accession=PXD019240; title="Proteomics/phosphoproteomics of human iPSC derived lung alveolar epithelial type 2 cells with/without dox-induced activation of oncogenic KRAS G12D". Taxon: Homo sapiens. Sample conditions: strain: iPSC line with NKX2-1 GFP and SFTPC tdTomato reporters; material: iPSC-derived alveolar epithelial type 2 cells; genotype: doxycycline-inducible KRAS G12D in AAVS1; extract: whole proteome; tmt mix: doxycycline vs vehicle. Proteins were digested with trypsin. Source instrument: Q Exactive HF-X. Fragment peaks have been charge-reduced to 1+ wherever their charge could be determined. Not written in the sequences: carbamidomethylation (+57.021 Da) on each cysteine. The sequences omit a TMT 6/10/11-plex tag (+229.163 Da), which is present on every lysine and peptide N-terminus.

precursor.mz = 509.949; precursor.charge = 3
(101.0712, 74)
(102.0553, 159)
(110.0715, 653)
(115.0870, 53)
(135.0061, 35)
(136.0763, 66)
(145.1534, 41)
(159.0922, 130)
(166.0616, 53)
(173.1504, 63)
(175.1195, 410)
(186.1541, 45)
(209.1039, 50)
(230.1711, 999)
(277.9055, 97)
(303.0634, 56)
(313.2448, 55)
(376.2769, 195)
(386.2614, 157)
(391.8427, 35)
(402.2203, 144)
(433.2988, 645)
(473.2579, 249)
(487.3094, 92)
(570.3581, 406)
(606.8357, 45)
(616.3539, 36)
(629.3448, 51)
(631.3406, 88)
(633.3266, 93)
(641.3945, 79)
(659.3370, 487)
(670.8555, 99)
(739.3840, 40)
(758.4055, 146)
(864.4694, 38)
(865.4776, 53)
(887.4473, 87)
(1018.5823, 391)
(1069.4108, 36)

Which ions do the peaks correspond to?
376.2769 [y1], 433.2988 [y2], 570.3581 [y3], 641.3945 [y4], 402.2203 [b2], 473.2579 [b3], 659.3370 [b4], 758.4055 [b5], 887.4473 [b6], 631.3406 [a4], 209.1039 [int. AH], 102.0553 [immonium E], 110.0715 [immonium H], 159.0922 [immonium W], 230.1711 [whole tag]

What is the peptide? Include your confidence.
- GDAWVEAHGK (confidence 0.99)

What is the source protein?
Stress-70 protein, mitochondrial (HSPA9, P38646), residues 150 to 159.